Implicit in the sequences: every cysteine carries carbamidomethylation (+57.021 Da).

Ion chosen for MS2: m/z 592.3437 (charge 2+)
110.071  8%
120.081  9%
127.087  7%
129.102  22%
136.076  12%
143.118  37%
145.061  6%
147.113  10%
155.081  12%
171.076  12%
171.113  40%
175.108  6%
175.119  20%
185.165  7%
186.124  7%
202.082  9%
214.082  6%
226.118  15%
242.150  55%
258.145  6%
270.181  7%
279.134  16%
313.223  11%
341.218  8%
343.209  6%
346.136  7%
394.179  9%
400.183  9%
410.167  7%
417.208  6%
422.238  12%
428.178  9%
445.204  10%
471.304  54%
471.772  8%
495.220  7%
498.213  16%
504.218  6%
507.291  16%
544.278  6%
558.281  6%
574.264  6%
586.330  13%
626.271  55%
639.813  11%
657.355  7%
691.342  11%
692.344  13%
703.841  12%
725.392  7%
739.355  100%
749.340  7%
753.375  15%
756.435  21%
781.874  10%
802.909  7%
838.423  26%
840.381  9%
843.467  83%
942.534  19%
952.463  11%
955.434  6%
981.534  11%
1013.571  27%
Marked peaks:
ion	m/z
y1 +K	147.113
y4 +PAR	471.304
y5 +D	586.330
y7 +GL	756.435
y8 +S	843.467
y8(2+)	422.238
y9 +V	942.534
y9(2+)	471.772
y10 +A	1013.571
y10(2+)	507.291
b2 +AV	171.113
b3 +A	242.150
b4 +V	341.218
y1-H2O	129.102
a2	143.118
a4	313.223
internal AVS	258.145
internal VAV	270.181
Interpretation: AVAVSGLDPARK
Est. probability: 99%
Elemental formula: C51H90N16O16 | Calculated monoisotopic mass: 1182.6721 Da | Precursor mass error: +0.7 ppm | Organism: Homo sapiens | Observed mass: 1182.673 Da | Order taken from the database: A1-V2, G6-L7, P9-R11

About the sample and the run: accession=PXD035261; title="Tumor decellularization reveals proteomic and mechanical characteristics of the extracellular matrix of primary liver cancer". Sampled organism(s): Homo sapiens. Decellularized ECM scaffolds homogenized, reduced (DTT), alkylated (CAA), deglycosylated (PNGase F), trypsin digested in SDC, C18 stage-tip desalted; nanoLC-MS/MS on ReproSil C18, 90 min gradient, Orbitrap Fusion Lumos, positive mode, DDA with HCD. Digestion of the proteins employed trypsin. Recorded with HCD fragmentation (instrument: Orbitrap Fusion Lumos).